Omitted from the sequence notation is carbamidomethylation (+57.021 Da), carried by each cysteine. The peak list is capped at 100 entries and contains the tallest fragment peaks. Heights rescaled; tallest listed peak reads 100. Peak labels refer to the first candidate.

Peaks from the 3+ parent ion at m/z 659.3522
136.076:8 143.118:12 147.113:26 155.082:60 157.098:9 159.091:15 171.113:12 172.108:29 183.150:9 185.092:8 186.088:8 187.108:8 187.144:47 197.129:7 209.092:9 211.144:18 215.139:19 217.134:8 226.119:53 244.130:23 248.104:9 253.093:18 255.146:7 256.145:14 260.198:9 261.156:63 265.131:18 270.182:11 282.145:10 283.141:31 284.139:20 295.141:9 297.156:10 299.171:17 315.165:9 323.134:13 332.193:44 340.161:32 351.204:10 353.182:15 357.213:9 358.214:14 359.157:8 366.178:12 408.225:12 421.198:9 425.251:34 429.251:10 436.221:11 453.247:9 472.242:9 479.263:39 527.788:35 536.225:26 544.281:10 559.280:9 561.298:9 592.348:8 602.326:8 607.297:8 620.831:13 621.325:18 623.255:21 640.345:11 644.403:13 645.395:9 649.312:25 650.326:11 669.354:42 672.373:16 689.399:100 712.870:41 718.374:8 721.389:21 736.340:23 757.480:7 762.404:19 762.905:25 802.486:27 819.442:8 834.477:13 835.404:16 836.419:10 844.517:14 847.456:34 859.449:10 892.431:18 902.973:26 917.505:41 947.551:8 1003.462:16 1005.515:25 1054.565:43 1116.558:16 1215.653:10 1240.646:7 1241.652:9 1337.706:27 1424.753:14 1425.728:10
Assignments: y1 = 147.113, y2 = 261.156, y3 = 332.193, y4 = 479.263, y5 = 592.348, y6 = 689.399, y7 = 802.486, y8 = 917.505, y9 = 1054.565, y9^2+ = 527.788, y10 = 1240.646, y10^2+ = 620.831, y11 = 1337.706, y11^2+ = 669.354, y12^2+ = 712.870, y13^2+ = 762.404, y15^2+ = 847.456, y17^3+ = 640.345, b2 = 155.082, b3 = 283.141, b4 = 340.161, b5 = 453.247, y2-17 = 244.130, y3-17 = 315.165, y6-17 = 672.373, y16-17^2+ = 902.973, b3-18 = 265.131, b4-17 = 323.134, b5-17 = 436.221, a3 = 255.146, a5 = 425.251, internal GI-28 = 143.118, internal SP-28 = 157.098, internal GI = 171.113, internal IP-28 = 183.150, internal SP = 185.092, internal QG = 186.088, internal VS = 187.108, internal IP = 211.144, internal PQ = 226.119, internal HD = 253.093, internal PW-28 = 256.145, internal GIV = 270.182, internal PW = 284.139, internal QGI = 299.171, internal GIVS = 357.213, internal PLF = 358.214, internal HDI = 366.178, internal PWH = 421.198, internal PLFA = 429.251, internal PWHD = 536.225, internal PWHDI = 649.312, imm(W) = 159.091, y13^2+ M+1 = 762.905, y10 M+1 = 1241.652
Top candidate: GPQGIVSPWHDIPLFANK
Assignment confidence: very strong
Mods: none | Formula: C93H138N24O24 | Precursor mass error: +1.6 ppm | Explained intensity: 68% | Bond coverage: 17 of 17 | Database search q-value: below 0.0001 | Neutral mass: 1975.035 Da | Order not fixed by the main ion series: none
Probable co-eluting peptide: TIQETPFPSQSIAEALIK (3+, m/z 658.36): b2 = 215.139, y2 = 260.198, b4 = 472.242, y6 = 644.403, y7 = 757.480, y8 = 844.517

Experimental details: The digesting enzyme was trypsin. MS/MS fragmentation: HCD.